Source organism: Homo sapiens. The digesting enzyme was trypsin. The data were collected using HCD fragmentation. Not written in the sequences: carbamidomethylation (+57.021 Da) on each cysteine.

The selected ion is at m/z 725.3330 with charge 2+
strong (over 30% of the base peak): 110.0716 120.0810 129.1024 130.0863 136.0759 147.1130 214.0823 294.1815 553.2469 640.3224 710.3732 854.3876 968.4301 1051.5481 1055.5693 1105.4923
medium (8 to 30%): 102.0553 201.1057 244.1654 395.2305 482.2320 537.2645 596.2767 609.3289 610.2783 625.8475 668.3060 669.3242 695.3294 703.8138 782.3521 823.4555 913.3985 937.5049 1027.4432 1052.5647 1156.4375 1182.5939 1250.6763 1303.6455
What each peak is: 102.0553 is E immonium, 110.0716 is H immonium, 120.0810 is F immonium, 129.1024 is y1-H2O, 130.0863 is y1-NH3, 147.1130 is y1, 214.0823 is b2-H2O, 294.1815 is y2, 482.2320 is b4, 537.2645 is y4, 553.2469 is y8^2, 596.2767 is b5, 668.3060 is y5, 782.3521 is b6, 854.3876 is y6, 913.3985 is b7, 968.4301 is y7, 1027.4432 is b8, 1105.4923 is y8
Potential peptides:
1. (carb)-STLHNWMNEFK [0.99]
Modifications: carbamylation on the N-terminus
Intensity explained: 64%
Taxon: Homo sapiens
Measured neutral mass: 1448.651 Da
Stretches of unproven order: S1-L3